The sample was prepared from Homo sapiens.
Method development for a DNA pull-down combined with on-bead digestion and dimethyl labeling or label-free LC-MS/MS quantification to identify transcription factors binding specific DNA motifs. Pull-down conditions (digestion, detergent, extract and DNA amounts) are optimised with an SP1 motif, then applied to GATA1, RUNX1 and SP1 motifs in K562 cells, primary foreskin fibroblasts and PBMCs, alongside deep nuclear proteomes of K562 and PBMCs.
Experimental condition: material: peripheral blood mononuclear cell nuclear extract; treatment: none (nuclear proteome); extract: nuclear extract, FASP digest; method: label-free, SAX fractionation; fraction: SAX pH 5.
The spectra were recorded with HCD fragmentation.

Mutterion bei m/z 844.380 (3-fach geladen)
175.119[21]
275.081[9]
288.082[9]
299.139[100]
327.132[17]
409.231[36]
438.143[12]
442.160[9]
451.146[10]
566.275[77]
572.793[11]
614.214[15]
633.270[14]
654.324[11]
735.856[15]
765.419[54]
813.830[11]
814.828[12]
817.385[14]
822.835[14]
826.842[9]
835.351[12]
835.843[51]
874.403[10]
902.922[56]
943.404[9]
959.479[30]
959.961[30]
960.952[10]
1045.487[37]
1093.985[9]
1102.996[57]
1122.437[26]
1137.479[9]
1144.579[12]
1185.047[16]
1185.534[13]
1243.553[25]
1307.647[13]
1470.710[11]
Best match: YYDGDIGNYYYGQGHPMKPHR (0.99)
Monoisotopic mass: 2530.1124 Da
Matched intensity: 58%
Cleavages seen: 12 of 20
Protein match: Histone deacetylase 2 (HDAC2, Q92769)
Position in protein: 15-35
Residues the ladder does not order: G4-D5, G12-H15, P16-K18, P19-H20
Peak assignments: 175.119 (y1), 409.231 (y3), 765.419 (y6), 1144.579 (y10), 572.793 (y10^2), 1307.647 (y11), 654.324 (y11^2), 1470.710 (y12), 735.856 (y12^2), 817.385 (y13^2), 874.403 (y14^2), 902.922 (y15^2), 1045.487 (y18^2), 1102.996 (y19^2), 327.132 (b2), 442.160 (b3), 614.214 (b5), 1093.985 (y19-H2O^2), 299.139 (a2), 288.082 (internal DGD), 451.146 (internal YDGD)